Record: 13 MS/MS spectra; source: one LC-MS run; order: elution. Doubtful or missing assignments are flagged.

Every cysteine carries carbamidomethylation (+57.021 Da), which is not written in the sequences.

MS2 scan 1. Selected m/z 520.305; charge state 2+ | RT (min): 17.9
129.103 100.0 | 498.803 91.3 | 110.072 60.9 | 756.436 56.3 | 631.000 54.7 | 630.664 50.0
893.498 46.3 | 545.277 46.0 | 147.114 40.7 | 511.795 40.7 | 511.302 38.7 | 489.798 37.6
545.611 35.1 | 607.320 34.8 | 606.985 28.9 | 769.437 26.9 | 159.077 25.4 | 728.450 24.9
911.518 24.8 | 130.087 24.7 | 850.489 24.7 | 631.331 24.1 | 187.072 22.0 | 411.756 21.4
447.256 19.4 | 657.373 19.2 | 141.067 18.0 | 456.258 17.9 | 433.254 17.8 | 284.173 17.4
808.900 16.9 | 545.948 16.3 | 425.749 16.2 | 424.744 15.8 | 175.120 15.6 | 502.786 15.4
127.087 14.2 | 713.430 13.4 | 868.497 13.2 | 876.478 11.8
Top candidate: (carb)-VKTREVHK (75%); else VK(carb)TREVHK (10%)
Neutral mass: 1038.595 Da
Matched peaks, taking the likeliest candidate:
| m/z | ion |
|---|---|
| 147.114 | y1 |
| 284.173 | y2 |
| 769.437 | y6 |
| 657.373 | b5 |
| 756.436 | b6 |
| 893.498 | b7 |
| 447.256 | b7(2+) |
| 129.103 | y1-H2O |
| 130.087 | y1-NH3 |
| 876.478 | b7-NH3 |
| 728.450 | a6 |
| 511.302 | precursor-H2O(2+) |
| 511.795 | precursor-NH3(2+) |
| 110.072 | immonium H |

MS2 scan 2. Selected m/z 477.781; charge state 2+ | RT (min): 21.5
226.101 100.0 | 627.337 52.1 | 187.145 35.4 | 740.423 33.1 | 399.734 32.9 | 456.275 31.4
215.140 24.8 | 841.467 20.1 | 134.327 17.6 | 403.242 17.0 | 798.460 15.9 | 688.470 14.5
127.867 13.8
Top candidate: ITISHK(carb)GR (85%)
Molecular formula: C40H71N15O12 | Bonds covered: 4 of 7 | Neutral mass: 953.547 Da | Residues whose order the peaks leave open: S4-H5, K6-R8
Matched peaks:
| m/z | ion |
|---|---|
| 403.242 | y3 |
| 627.337 | y5 |
| 740.423 | y6 |
| 841.467 | y7 |
| 215.140 | b2 |
| 187.145 | a2 |

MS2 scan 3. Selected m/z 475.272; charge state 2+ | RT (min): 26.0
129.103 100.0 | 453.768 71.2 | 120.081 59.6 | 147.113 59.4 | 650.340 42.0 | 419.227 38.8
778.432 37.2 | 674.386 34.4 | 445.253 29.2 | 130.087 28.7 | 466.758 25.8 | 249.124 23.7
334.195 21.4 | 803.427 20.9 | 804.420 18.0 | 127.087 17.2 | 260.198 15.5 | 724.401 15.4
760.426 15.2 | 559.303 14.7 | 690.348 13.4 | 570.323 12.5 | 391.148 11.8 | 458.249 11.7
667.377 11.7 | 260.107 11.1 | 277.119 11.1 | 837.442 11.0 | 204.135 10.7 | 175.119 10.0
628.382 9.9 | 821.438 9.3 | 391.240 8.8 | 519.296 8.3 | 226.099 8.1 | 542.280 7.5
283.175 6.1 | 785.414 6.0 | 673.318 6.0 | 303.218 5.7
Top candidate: K(carb)KMQMLK (55%); else (carb)-KKMQMLK (25%); else KK(carb)MQMLK (10%)
Neutral mass: 948.529 Da
Matched peaks, taking the likeliest candidate:
| m/z | ion |
|---|---|
| 147.113 | y1 |
| 260.198 | y2 |
| 391.240 | y3 |
| 519.296 | y4 |
| 650.340 | y5 |
| 778.432 | y6 |
| 559.303 | b4 |
| 690.348 | b5 |
| 803.427 | b6 |
| 129.103 | y1-H2O |
| 130.087 | y1-NH3 |
| 283.175 | b2-NH3 |
| 542.280 | b4-NH3 |
| 673.318 | b5-NH3 |
| 785.414 | b6-H2O |
| 466.758 | precursor-NH3(2+) |
| 391.148 | internal-MQM |

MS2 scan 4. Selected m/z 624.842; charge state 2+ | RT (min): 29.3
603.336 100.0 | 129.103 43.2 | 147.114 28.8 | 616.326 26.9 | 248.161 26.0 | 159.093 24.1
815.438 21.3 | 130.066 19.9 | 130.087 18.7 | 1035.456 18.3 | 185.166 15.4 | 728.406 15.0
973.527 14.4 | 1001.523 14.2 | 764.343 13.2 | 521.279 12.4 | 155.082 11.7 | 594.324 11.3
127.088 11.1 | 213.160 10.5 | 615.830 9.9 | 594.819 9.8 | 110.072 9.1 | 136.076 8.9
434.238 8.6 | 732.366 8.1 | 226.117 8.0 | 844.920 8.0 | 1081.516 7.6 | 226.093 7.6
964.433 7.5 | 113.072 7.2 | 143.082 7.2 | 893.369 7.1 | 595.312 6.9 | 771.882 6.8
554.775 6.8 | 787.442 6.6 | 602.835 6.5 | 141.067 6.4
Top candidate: RETK(carb)AVSWTK (35%)
Neutral mass: 1247.669 Da
Matched peaks:
| m/z | ion |
|---|---|
| 147.114 | y1 |
| 248.161 | y2 |
| 434.238 | y3 |
| 521.279 | y4 |
| 728.406 | b6 |
| 815.438 | b7 |
| 1001.523 | b8 |
| 129.103 | y1-H2O |
| 130.087 | y1-NH3 |
| 787.442 | a7 |
| 973.527 | a8 |
| 615.830 | precursor-H2O(2+) |
| 616.326 | precursor-NH3(2+) |
| 159.093 | immonium W |

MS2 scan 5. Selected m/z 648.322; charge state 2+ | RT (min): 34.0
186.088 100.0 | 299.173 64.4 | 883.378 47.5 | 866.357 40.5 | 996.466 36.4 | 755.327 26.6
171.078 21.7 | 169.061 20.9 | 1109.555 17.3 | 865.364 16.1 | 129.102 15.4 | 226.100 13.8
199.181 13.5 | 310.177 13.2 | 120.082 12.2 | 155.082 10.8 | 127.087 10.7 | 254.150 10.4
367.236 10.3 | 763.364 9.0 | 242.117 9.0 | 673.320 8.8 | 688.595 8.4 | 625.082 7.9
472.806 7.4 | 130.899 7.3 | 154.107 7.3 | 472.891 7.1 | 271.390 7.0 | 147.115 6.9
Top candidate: ANLIQSDNEYK with an M+1 precursor (99%)
Molecular formula: C55H87N15O21 | Bonds covered: 6 of 10 | Neutral mass: 1294.629 Da (M+1 peak) | Residues whose order the peaks leave open: A1-N2, S6-E9
Matched peaks:
| m/z | ion |
|---|---|
| 147.115 | y1 |
| 310.177 | y2 |
| 755.327 | y6 |
| 883.378 | y7 |
| 996.466 | y8 |
| 1109.555 | y9 |
| 186.088 | b2 |
| 299.173 | b3 |
| 129.102 | y1-H2O |
| 865.364 | y7-H2O |
| 866.357 | y7-NH3 |
| 169.061 | b2-NH3 |

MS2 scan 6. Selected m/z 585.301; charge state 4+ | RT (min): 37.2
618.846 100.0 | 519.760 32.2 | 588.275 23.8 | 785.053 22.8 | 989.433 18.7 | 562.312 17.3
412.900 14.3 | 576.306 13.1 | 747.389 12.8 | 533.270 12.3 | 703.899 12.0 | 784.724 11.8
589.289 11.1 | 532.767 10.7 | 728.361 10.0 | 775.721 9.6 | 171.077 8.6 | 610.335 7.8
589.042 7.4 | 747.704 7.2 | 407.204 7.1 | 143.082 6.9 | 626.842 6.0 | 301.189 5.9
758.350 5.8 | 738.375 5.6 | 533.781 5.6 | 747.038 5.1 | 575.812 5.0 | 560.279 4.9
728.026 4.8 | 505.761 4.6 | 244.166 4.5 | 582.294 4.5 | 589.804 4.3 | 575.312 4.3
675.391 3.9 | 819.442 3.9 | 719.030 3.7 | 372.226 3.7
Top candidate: RGSTGEP(ox)GSSGLP(ox)GPAGLRGVPGSR (30%); else RGSTGEP(ox)GSSGLPGPAGLRGVP(ox)GSR (5%)
Neutral mass: 2337.175 Da
Matched peaks, taking the likeliest candidate:
| m/z | ion |
|---|---|
| 618.846 | y13(2+) |
| 412.900 | y13(3+) |
| 675.391 | y14(2+) |
| 703.899 | y15(2+) |
| 819.442 | y18(2+) |
| 588.275 | b6 |
| 758.350 | b8 |
| 989.433 | b11 |
| 610.335 | y13-NH3(2+) |
| 560.279 | a6 |
| 143.082 | internal-P(ox)G-CO |
| 171.077 | internal-P(ox)G |

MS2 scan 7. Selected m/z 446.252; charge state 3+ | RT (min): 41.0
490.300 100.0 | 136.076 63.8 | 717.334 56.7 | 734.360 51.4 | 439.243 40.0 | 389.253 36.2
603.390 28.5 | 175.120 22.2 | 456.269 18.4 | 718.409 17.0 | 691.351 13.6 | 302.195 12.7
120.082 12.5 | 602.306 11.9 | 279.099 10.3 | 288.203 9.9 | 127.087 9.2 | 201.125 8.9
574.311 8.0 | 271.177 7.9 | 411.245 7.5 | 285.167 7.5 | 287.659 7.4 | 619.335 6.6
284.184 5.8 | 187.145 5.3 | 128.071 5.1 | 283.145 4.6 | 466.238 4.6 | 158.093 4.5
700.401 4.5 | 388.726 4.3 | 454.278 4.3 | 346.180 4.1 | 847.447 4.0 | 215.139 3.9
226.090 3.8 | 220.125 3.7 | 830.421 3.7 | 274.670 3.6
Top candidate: RQK(carb)YDITTLR (90%)
Molecular formula: C57H97N19O18 | Bonds covered: 8 of 9 | Neutral mass: 1335.734 Da | Residues whose order the peaks leave open: R1-Q2
Matched peaks:
| m/z | ion |
|---|---|
| 175.120 | y1 |
| 288.203 | y2 |
| 389.253 | y3 |
| 490.300 | y4 |
| 603.390 | y5 |
| 302.195 | y5(2+) |
| 718.409 | y6 |
| 285.167 | b2 |
| 456.269 | b3 |
| 619.335 | b4 |
| 734.360 | b5 |
| 847.447 | b6 |
| 158.093 | y1-NH3 |
| 271.177 | y2-NH3 |
| 700.401 | y6-H2O |
| 439.243 | b3-NH3 |
| 220.125 | b3-NH3(2+) |
| 602.306 | b4-NH3 |
| 717.334 | b5-NH3 |
| 830.421 | b6-NH3 |
| 466.238 | b7-NH3(2+) |
| 187.145 | internal-IT-CO |
| 215.139 | internal-IT |
| 279.099 | internal-YD |
| 136.076 | immonium Y |

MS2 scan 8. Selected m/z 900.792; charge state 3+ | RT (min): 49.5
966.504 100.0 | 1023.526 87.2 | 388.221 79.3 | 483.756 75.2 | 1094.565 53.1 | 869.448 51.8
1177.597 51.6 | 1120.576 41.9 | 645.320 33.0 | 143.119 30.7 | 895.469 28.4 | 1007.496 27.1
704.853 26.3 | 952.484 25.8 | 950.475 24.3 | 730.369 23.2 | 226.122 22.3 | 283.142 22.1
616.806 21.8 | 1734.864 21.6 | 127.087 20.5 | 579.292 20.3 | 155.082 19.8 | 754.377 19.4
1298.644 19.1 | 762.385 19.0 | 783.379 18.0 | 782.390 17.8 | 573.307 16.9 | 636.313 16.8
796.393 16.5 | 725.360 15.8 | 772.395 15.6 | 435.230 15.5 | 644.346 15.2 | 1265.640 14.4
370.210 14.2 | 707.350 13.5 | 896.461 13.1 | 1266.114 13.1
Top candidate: GIPGERGEVGPAGPQGFAGPPGAAGQP(ox)GAK (70%)
Neutral mass: 2699.354 Da
Matched peaks:
| m/z | ion |
|---|---|
| 388.221 | y4 |
| 573.307 | y6 |
| 644.346 | y7 |
| 772.395 | y9 |
| 869.448 | y10 |
| 435.230 | y10(2+) |
| 966.504 | y11 |
| 483.756 | y11(2+) |
| 1023.526 | y12 |
| 1094.565 | y13 |
| 1298.644 | y15 |
| 762.385 | y17(2+) |
| 1265.640 | y28(2+) |
| 796.393 | b8 |
| 895.469 | b9 |
| 952.484 | b10 |
| 1120.576 | b12 |
| 1177.597 | b13 |
| 730.369 | b16(2+) |
| 1734.864 | b19 |
| 370.210 | y4-H2O |
| 782.390 | y18-NH3(2+) |
| 143.119 | a2 |
| 127.087 | internal-PG-CO |
| 155.082 | internal-PG |
| 226.122 | internal-PQ |
| 283.142 | internal-GPQ |

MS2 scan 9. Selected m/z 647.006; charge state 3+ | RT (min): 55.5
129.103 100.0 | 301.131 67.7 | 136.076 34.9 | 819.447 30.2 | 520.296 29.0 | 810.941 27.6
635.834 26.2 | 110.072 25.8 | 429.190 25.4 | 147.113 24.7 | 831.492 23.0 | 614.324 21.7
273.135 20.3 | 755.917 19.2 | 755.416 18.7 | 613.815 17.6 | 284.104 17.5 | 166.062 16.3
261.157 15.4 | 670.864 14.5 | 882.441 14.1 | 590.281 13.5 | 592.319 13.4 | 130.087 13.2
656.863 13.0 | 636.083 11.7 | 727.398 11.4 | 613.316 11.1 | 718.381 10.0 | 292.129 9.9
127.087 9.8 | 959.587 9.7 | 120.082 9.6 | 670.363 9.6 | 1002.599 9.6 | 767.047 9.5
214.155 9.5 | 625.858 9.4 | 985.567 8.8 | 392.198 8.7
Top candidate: YHQIIEDLRHQIMNK with an M+1 precursor (90%)
Molecular formula: C85H136N26O24S | Bonds covered: 7 of 14 | Neutral mass: 1937.996 Da (M+1 peak) | Residues whose order the peaks leave open: I4-D7, L8-I12
Matched peaks:
| m/z | ion |
|---|---|
| 147.113 | y1 |
| 261.157 | y2 |
| 392.198 | y3 |
| 520.296 | y8(2+) |
| 755.416 | y12(2+) |
| 819.447 | y13(2+) |
| 592.319 | y14(3+) |
| 301.131 | b2 |
| 429.190 | b3 |
| 129.103 | y1-H2O |
| 130.087 | y1-NH3 |
| 810.941 | y13-NH3(2+) |
| 273.135 | a2 |
| 110.072 | immonium H |
| 136.076 | immonium Y |
| 755.917 | y12(2+)+i |

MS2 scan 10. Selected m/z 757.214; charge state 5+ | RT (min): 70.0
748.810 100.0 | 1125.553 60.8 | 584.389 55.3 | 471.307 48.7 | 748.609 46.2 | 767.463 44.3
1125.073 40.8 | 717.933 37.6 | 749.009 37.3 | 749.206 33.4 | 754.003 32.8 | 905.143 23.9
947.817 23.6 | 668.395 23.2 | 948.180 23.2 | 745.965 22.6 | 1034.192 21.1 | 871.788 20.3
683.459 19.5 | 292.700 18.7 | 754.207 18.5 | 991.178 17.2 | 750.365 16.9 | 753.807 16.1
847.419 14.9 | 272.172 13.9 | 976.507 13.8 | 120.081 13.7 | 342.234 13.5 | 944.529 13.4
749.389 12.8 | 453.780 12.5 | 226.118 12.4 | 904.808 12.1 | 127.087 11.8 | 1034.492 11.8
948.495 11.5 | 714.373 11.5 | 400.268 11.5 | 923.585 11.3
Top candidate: IRVTKPGK(carb)PESVVVPESIEHEEEVEEEVIAKPR (15%); else IRVTK(carb)PGKPESVVVPESIEHEEEVEEEVIAKPR (15%)
Neutral mass: 3781.034 Da
Matched peaks, taking the likeliest candidate:
| m/z | ion |
|---|---|
| 272.172 | y2 |
| 400.268 | y3 |
| 471.307 | y4 |
| 584.389 | y5 |
| 292.700 | y5(2+) |
| 683.459 | y6 |
| 342.234 | y6(2+) |
| 714.373 | y12(2+) |
| 847.419 | y14(2+) |
| 750.365 | y19(3+) |
| 923.585 | b8 |
| 668.395 | b12(2+) |
| 717.933 | b13(2+) |
| 767.463 | b14(2+) |
| 871.788 | b23(3+) |
| 904.808 | b24(3+) |
| 947.817 | b25(3+) |
| 127.087 | b2-NH3(2+) |
| 453.780 | b8-NH3(2+) |
| 753.807 | precursor-NH3(5+) |
| 754.003 | precursor-NH3(5+)+i |
| 754.207 | precursor-NH3(5+)+2i |
| 905.143 | b24(3+)+i |

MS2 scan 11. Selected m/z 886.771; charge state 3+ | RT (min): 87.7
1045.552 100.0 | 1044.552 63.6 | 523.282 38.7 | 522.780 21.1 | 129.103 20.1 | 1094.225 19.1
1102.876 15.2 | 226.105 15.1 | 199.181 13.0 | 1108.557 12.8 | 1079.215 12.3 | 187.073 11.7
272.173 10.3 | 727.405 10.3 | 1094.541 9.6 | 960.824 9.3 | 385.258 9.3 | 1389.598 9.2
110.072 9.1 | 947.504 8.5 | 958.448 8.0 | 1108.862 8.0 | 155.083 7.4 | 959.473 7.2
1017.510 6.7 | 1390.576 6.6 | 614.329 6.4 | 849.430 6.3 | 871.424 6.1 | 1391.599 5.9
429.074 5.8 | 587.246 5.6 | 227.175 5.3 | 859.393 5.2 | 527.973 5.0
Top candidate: SAKGEVN(deam)GDVGEEDLLPGYLNDIPR (90%)
Molecular formula: C114H180N30O43 | Bonds covered: 6 of 24 | Neutral mass: 2657.291 Da | Residues whose order the peaks leave open: S1-V10, G11-L16, G18-L20, N21-D22, P24-R25
Matched peaks:
| m/z | ion |
|---|---|
| 272.173 | y2 |
| 385.258 | y3 |
| 614.329 | y5 |
| 947.504 | y8 |
| 1044.552 | y9 |
| 522.780 | y9(2+) |
| 958.448 | b10 |

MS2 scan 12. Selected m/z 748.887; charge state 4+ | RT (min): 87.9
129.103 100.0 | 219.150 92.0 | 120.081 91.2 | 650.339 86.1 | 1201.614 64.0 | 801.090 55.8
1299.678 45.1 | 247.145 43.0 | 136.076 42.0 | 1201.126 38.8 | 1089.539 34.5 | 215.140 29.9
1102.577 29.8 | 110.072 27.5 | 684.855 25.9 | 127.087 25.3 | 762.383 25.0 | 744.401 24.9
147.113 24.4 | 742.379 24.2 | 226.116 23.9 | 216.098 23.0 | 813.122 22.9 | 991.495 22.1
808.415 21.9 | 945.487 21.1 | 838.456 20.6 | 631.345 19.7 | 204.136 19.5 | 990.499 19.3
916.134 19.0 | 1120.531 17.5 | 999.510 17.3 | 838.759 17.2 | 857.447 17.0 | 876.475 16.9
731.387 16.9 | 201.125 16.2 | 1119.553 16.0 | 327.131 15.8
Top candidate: VFNTEPEMFRIGGTIPIGSHFQEVTGK with an M+1 precursor (85%)
Molecular formula: C135H207N35O40S | Bonds covered: 8 of 26 | Neutral mass: 2991.519 Da (M+1 peak) | Residues whose order the peaks leave open: V1-F2, N3-E5, P6-I15, P16-I17, G18-S19, F21-T25
Matched peaks:
| m/z | ion |
|---|---|
| 147.113 | y1 |
| 204.136 | y2 |
| 808.415 | y7 |
| 945.487 | y8 |
| 1089.539 | y10 |
| 1299.678 | y12 |
| 650.339 | y12(2+) |
| 1201.126 | y22(2+) |
| 801.090 | y22(3+) |
| 247.145 | b2 |
| 129.103 | y1-H2O |
| 219.150 | a2 |
| 201.125 | internal-VT |
| 215.140 | internal-TI |
| 216.098 | internal-NT |
| 110.072 | immonium H |
| 120.081 | immonium F |

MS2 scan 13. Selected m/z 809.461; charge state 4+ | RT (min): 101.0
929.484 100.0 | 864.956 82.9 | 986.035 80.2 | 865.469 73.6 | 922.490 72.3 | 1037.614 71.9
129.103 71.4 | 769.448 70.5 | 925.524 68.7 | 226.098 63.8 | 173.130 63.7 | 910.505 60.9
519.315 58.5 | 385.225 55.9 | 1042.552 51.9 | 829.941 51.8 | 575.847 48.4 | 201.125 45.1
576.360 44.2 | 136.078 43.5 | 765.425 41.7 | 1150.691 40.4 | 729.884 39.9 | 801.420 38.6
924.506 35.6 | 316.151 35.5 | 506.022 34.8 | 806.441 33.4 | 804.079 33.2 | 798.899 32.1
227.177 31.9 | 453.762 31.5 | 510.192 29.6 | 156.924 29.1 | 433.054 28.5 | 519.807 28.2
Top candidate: RQLLSPGTALILLEAQAASGFIVDPVRNQR with an M+1 precursor (90%)
Molecular formula: C143H241N43O42 | Bonds covered: 8 of 29 | Neutral mass: 3233.815 Da (M+1 peak) | Residues whose order the peaks leave open: R1-L10, A15-Q16, A18-D24, P25-R30
Matched peaks:
| m/z | ion |
|---|---|
| 769.448 | y6 |
| 385.225 | y6(2+) |
| 729.884 | y13(2+) |
| 765.425 | y14(2+) |
| 864.956 | y16(2+) |
| 929.484 | y17(2+) |
| 986.035 | y18(2+) |
| 1042.552 | y19(2+) |
| 1037.614 | b10 |
| 519.315 | b10(2+) |
| 1150.691 | b11 |
| 575.847 | b11(2+) |
| 453.762 | b9-H2O(2+) |
| 173.130 | internal-LS-CO |
| 201.125 | internal-LS |
| 227.177 | internal-LL |

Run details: Organisms in this study: Anolis carolinensis and Pogona vitticeps. The study tests whether genes linked to claws (hair keratin homologs and epidermal differentiation complex genes EDYM1 and EDCCs) are expressed as proteins in lizard claws. Claws or claw-bearing toes and skin of the green anole and bearded dragon were compared by shotgun proteomics. Tissue lysed in urea/thiourea/CHAPSO/DTT at 70 °C, homogenized, reduced, alkylated, SP3 bead cleanup, trypsin/LysC digestion, SPE; nano-LC Ultimate 3000 with Orbitrap Exploris 480 and FAIMS. Sample conditions: material: back skin. Enzyme: trypsin. Spectra from Orbitrap Exploris 480, fragmentation method HCD.